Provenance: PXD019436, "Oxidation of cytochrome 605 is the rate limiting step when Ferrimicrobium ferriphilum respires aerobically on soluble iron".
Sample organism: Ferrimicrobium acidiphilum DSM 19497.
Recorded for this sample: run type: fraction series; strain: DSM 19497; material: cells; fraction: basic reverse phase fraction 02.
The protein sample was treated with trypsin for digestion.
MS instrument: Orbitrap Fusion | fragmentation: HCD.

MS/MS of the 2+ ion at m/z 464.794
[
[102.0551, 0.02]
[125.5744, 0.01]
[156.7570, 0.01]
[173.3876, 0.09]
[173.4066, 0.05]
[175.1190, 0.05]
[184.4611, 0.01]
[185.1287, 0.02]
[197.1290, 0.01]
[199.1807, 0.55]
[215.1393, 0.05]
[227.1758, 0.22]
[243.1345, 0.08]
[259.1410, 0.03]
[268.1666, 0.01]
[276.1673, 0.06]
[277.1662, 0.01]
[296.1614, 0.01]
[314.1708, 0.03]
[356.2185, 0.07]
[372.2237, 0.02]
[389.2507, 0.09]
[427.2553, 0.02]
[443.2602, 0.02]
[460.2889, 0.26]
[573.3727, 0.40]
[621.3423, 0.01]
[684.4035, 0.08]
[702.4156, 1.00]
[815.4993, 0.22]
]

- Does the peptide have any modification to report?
  No modification to report.

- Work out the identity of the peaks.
  175.1190 [y1 +R], 276.1673 [y2 +T], 389.2507 [y3 +L], 460.2889 [y4 +A], 573.3727 [y5 +L], 702.4156 [y6 +E], 815.4993 [y7 +L], 227.1758 [b2 +LL], 356.2185 [b3 +E], 259.1410 [y2-NH3], 372.2237 [y3-NH3], 443.2602 [y4-NH3], 684.4035 [y6-H2O], 199.1807 [a2], 185.1287 [int(LA)], 197.1290 [int(LT-H2O)], 215.1393 [int(LT)], 243.1345 [int(LE)], 296.1614 [int(ELA-H2O)], 314.1708 [int(ELA)], 427.2553 [int(LELA)], 102.0551 [imm. E]

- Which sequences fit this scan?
  LLELALTR
Match probability: 0.99

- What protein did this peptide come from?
  DNA polymerase I (polA, A0A0D8FRM4), residues 472 to 479.